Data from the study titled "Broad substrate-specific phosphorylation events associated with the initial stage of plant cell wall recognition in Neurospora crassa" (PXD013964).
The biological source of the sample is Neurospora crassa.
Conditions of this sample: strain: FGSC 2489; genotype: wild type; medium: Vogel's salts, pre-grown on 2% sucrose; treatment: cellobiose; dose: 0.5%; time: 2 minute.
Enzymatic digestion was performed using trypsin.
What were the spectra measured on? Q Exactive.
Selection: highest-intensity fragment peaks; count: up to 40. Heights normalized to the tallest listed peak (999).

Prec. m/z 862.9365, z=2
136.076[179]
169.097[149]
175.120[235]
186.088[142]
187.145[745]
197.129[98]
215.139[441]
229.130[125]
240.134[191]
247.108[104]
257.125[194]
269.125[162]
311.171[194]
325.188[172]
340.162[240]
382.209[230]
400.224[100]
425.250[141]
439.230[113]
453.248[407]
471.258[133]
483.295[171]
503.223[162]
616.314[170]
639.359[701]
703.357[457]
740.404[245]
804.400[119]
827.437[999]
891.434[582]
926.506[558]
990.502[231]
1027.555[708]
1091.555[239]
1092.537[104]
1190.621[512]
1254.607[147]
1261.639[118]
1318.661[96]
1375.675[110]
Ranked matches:
1. TLAGGAYTVSTPAAAAM[Oxidation]R (secure, 99%)
Modifications: oxidation on M17
Formula: C73H121N21O25S
Matched intensity: 86%
Bonds covered: 11 of 17
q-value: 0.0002
Protein: 60S ribosomal protein L43 (NCU07562, Q7S1Z1)
Protein positions: 63-80
Precursor neutral mass: 1723.858 Da
Order not fixed by the main ion series: T1-L2, A3-G5, P12-A13, A15-M17
What each peak is: 175.120 is y1 +R; 703.357 is y7; 804.400 is y8 +T; 891.434 is y9 +S; 990.502 is y10 +V; 1091.555 is y11 +T; 1254.607 is y12 +Y; 215.139 is b2 +TL; 400.224 is b5 +AGG; 471.258 is b6 +A; 1190.621 is b13; 1261.639 is b14 +A; 639.359 is y7-64; 740.404 is y8-64; 827.437 is y9-64; 926.506 is y10-64; 1027.555 is y11-64; 197.129 is b2-18; 325.188 is b4-18; 382.209 is b5-18; 453.248 is b6-18; 616.314 is b7-18; 187.145 is a2; 169.097 is int. PA; 186.088 is int. AGG; 240.134 is int. PAA; 257.125 is int. AGGA; 311.171 is int. PAAA; 136.076 is Imm-Y